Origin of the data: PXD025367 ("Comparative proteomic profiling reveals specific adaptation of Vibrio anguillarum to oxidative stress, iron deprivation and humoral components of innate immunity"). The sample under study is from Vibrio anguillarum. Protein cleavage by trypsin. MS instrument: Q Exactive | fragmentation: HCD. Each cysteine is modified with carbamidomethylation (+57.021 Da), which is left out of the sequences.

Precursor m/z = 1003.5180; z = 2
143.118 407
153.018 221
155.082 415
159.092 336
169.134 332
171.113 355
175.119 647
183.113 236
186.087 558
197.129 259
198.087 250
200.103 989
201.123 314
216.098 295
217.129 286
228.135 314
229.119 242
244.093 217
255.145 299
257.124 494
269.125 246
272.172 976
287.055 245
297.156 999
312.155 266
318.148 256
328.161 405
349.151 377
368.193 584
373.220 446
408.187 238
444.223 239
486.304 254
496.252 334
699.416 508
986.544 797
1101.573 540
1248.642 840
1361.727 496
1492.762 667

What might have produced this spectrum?
AGAQSVMIFDTWGGVLTPR
Estimated probability: 99%

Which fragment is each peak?
Imm-W	159.092
y(1)	175.119
internal QS-H2O	198.087
b(3)	200.103
internal QS	216.098
y(2)-NH3	255.145
internal GAQ	257.124
y(2)	272.172
internal SVM	318.148
b(4)	328.161
y(3)	373.220
y(4)	486.304
b(6)-H2O	496.252
y(7)	699.416
y(9)	986.544
y(10)	1101.573
y(11)	1248.642
y(12)	1361.727
y(13)	1492.762

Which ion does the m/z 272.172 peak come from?
The peak at m/z 272.172 is assigned to y(2), which represents the last 2 residues (PR), charge 1+.

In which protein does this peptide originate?
Uroporphyrinogen decarboxylase (hemE, A0ABD4QZG1), residues 199 to 217.

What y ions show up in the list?
y1, y2, y3, y4, y7, y9, y10, y11, y12 and y13.

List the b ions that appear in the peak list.
b3 and b4.